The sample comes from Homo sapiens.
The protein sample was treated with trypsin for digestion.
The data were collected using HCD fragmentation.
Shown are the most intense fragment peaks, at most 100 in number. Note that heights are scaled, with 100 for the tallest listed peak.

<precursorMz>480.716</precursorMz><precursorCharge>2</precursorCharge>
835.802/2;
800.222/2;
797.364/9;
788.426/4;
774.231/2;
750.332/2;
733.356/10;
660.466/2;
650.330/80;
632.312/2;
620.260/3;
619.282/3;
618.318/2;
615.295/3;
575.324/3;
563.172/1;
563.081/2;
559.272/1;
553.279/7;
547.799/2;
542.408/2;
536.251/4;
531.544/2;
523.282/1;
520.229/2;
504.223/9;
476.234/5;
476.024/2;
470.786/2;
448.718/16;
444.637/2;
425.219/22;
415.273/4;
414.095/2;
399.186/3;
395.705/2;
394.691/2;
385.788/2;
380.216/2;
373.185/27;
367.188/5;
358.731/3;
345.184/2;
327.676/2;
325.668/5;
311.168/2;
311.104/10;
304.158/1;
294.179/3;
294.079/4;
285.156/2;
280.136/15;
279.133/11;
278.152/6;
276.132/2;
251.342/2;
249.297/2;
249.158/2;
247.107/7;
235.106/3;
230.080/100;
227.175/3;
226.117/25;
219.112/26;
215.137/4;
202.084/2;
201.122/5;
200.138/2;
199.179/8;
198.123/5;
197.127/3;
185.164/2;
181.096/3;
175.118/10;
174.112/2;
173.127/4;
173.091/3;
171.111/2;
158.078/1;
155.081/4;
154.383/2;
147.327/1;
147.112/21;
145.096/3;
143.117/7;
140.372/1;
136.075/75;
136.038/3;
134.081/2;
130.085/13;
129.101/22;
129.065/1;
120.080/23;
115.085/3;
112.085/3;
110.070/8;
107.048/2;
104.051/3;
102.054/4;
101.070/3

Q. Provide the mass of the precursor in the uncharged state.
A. It comes to 959.417 Da, via (m/z − 1.00728) × 2.

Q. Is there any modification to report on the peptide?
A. Yes, it has oxidation on M2.

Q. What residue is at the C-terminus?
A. Lysine (K)

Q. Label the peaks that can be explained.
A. 101.07 = Imm-Q | 104.05 = Imm-M | 120.08 = Imm-F | 129.10 = y1-H2O | 130.09 = y1-NH3 | 136.08 = Imm-Y | 147.11 = y1 | 247.11 = b2-CH4SO | 278.15 = y2 | 311.10 = b2 | 325.67 = y5++ | 367.19 = y6-CH4SO++ | 373.19 = internal PQF | 399.19 = y6++ | 425.22 = y3 | 448.72 = precursor-CH4SO++ | 504.22 = internal PQFM | 536.25 = y4-NH3 | 553.28 = y4 | 619.28 = b5-CH4SO | 650.33 = y5 | 797.36 = y6

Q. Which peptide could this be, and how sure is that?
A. YM[Oxidation]PQFMK 0.99

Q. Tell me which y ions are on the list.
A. y1, y2, y3, y4, y5 and y6.

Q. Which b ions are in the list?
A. b2.